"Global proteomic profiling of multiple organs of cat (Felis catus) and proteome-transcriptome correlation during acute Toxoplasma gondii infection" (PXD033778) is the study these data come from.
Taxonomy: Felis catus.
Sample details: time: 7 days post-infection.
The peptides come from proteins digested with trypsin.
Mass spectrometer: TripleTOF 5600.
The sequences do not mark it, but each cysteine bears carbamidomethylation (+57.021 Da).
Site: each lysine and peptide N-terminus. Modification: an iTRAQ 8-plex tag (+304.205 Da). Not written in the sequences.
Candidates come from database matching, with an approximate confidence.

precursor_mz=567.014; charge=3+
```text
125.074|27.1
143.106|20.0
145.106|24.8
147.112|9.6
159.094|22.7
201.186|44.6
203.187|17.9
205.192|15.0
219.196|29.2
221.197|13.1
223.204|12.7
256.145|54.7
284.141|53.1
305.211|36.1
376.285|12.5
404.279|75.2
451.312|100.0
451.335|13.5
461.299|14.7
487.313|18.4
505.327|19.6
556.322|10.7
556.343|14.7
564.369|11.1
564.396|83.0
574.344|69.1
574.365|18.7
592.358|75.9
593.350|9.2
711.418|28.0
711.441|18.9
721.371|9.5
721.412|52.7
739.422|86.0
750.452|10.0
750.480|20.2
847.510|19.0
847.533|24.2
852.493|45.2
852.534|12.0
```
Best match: VTSFLPWIK
Match confidence: almost certain
Modified residues: only the fixed ones; Elemental formula: C69[13C]14H131N17[15N]2O18; Matched intensity: 60%; Bonds covered: 8 of 8; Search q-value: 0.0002; Measured neutral mass: 1698.020 Da
Marked peaks:
* 451.312 = y1
* 564.396 = y2
* 750.480 = y3
* 847.533 = y4
* 404.279 = b1
* 505.327 = b2
* 592.358 = b3
* 739.422 = b4
* 852.493 = b5
* 487.313 = b2-18
* 574.344 = b3-18
* 721.412 = b4-18
* 376.285 = a1
* 564.369 = a3
* 159.094 = imm W
* 305.211 = tag ion